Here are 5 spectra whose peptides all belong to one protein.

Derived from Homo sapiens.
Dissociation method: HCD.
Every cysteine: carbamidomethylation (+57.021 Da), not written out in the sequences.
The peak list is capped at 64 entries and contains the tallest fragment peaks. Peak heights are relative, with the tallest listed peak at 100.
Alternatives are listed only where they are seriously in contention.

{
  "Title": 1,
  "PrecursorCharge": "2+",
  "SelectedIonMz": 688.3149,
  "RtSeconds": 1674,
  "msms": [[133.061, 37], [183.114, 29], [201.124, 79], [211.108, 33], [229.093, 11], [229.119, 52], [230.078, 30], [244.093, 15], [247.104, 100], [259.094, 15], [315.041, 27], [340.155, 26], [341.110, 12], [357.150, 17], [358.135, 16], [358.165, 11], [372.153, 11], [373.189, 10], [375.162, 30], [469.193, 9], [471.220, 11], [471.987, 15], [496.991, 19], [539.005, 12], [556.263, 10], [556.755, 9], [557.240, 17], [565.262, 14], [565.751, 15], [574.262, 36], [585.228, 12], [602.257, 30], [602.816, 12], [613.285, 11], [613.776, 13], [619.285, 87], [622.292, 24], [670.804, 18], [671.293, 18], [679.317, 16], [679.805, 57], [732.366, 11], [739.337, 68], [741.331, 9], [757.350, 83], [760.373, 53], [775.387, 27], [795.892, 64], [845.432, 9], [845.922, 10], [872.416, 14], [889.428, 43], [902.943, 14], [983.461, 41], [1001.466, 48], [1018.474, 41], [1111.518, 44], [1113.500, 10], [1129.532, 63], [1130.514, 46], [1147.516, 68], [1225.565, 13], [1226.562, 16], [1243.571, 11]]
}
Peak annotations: 133.06 (y1), 201.12 (a2), 211.11 (b2-H2O), 229.09 (y2-H2O), 229.12 (b2), 230.08 (y2-NH3), 244.09 (internal EN), 247.10 (y2), 259.09 (internal EE), 340.16 (b3-H2O), 357.15 (y3-H2O), 358.14 (y3-NH3), 358.17 (b3), 373.19 (internal PFQ), 375.16 (y3), 469.19 (b4-H2O), 556.26 (b9-H2O++), 556.76 (b9-NH3++), 565.75 (y9-NH3++), 574.26 (y9++), 602.26 (y5-NH3), 613.29 (b10-H2O++), 613.78 (b10-NH3++), 619.29 (y5), 622.29 (b10++), 679.32 (prec-H2O++), 679.81 (prec-NH3++), 739.34 (b6-H2O), 757.35 (b6), 775.39 (y6), 889.43 (y7), 983.46 (b8-H2O), 1001.47 (b8), 1018.47 (y8), 1111.52 (b9-H2O), 1129.53 (b9), 1147.52 (y9), 1225.57 (b10-H2O), 1226.56 (b10-H2O iso1), 1243.57 (b10)
Peptide candidates:
#1 EVEENRPFQNN (0.99)

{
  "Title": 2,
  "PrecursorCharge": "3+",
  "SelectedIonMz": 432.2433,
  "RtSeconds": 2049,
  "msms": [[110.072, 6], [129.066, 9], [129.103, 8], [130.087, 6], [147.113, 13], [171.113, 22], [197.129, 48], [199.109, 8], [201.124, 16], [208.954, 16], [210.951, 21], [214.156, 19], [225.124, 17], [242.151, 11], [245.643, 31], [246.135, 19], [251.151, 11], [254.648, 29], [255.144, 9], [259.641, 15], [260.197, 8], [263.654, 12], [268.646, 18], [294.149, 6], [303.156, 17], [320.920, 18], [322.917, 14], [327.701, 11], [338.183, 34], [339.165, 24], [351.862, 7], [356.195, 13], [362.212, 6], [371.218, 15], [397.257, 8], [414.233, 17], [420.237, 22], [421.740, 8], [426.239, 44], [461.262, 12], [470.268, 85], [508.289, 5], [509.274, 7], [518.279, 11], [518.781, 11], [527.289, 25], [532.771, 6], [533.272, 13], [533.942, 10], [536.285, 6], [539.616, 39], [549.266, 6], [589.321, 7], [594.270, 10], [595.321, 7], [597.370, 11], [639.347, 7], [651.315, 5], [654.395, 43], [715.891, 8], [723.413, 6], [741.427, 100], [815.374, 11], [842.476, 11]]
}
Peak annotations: 110.07 (immonium H), 129.10 (y1-H2O), 130.09 (y1-NH3), 147.11 (y1), 171.11 (internal PT-CO), 199.11 (internal PT), 201.12 (internal SL), 214.16 (a2), 225.12 (b2-NH3), 242.15 (b2), 251.15 (internal LH), 260.20 (y2), 327.70 (y6++), 338.18 (b3-H2O), 339.17 (b3-NH3), 351.86 (y10+++), 356.20 (b3), 362.21 (y7-H2O++), 371.22 (y7++), 397.26 (y3), 421.74 (y8++), 426.24 (prec-H2O+++), 461.26 (y9-H2O++), 470.27 (y9++), 518.28 (y10-H2O++), 518.78 (y10-NH3++), 527.29 (y10++), 536.29 (b5-H2O), 597.37 (y5), 654.40 (y6), 723.41 (y7-H2O), 741.43 (y7), 842.48 (y8)
Peptide candidates:
#1 QINPTSGSLHLK (0.99)

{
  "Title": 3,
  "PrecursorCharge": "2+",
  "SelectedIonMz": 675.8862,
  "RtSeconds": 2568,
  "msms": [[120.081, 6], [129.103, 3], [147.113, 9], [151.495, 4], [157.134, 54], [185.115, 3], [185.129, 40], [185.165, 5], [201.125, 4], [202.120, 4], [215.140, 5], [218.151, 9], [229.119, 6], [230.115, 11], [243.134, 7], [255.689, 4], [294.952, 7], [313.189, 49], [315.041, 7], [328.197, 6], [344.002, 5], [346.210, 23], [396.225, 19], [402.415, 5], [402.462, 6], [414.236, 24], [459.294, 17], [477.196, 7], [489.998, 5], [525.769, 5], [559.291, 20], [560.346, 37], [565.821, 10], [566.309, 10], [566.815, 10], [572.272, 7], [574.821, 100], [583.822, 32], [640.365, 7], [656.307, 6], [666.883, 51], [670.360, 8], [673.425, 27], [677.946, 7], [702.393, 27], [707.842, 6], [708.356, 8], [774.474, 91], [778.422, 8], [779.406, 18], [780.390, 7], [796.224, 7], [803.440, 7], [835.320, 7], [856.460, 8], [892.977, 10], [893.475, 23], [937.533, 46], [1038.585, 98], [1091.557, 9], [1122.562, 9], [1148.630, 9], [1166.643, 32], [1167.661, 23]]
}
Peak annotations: 129.10 (y1-H2O), 147.11 (y1), 157.13 (a2), 185.13 (b2), 201.13 (y2-NH3), 202.12 (internal QT-CO), 215.14 (internal TL), 218.15 (y2), 230.12 (internal QT), 313.19 (b3), 328.20 (y3-H2O), 346.21 (y3), 396.23 (b4-H2O), 414.24 (b4), 459.29 (y4), 559.29 (b5-H2O), 560.35 (y5), 574.82 (y10-H2O++), 583.82 (y10++), 640.37 (y11++), 666.88 (prec-H2O++), 673.43 (y6), 774.47 (y7), 937.53 (y8), 1038.59 (y9), 1148.63 (y10-H2O), 1166.64 (y10)
Peptide candidates:
#1 AIQTYTLTIQAK (0.99)

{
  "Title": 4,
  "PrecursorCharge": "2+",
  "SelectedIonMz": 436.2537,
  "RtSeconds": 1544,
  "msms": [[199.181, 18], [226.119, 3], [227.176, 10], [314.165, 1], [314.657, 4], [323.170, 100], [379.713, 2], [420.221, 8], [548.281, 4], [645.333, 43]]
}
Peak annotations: 199.18 (a2), 226.12 (internal PQ), 227.18 (b2), 314.17 (y6-H2O++), 314.66 (y6-NH3++), 323.17 (y6++), 379.71 (y7++), 420.22 (y4), 548.28 (y5), 645.33 (y6)
Peptide candidates:
#1 LLPQSTGR (0.99)

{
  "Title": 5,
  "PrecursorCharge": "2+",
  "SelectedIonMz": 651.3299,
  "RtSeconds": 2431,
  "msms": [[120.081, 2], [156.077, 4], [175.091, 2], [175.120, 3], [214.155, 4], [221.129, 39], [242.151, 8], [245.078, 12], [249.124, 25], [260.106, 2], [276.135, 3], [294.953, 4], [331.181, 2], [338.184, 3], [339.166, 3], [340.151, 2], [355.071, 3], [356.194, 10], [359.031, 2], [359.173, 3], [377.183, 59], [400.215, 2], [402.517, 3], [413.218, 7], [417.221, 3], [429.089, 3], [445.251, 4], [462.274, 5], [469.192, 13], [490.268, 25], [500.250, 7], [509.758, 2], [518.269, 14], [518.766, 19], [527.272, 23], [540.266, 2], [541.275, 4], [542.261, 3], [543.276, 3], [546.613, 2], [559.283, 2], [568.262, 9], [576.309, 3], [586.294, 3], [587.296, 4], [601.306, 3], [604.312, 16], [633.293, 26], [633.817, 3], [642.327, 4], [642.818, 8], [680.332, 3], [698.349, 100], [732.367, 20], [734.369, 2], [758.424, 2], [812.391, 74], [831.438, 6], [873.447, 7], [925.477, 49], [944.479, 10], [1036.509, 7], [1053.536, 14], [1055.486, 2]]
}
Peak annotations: 120.08 (immonium F), 156.08 (y1), 214.16 (internal QI-CO), 221.13 (a2), 242.15 (internal QI), 249.12 (b2), 276.14 (internal FQ), 338.18 (y3-H2O), 356.19 (y3), 359.17 (b3-H2O), 377.18 (b3), 413.22 (y4), 462.27 (a4), 490.27 (b4), 500.25 (y5), 518.27 (y10-H2O++), 518.77 (y10-H2O++ iso1), 527.27 (y10++), 543.28 (internal PTSGSL), 586.29 (b5-H2O), 604.31 (b5), 642.33 (prec-H2O++), 642.82 (prec-NH3++), 680.33 (y7-H2O), 698.35 (y7), 812.39 (y8), 925.48 (y9), 1036.51 (y10-NH3), 1053.54 (y10)
Peptide candidates:
#1 TFQINPTSGSLH (0.99)

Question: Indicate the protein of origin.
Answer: Protocadherin beta-7 (PCDHB7, Q9Y5E2).

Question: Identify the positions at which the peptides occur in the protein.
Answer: TFQINPTSGSLH (291-302), QINPTSGSLHLK (293-304), AIQTYTLTIQAK (311-322), LLPQSTGR (772-779), EVEENRPFQNN (780-790).

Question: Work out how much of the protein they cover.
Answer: They account for 45 of the protein's 793 residues (6%).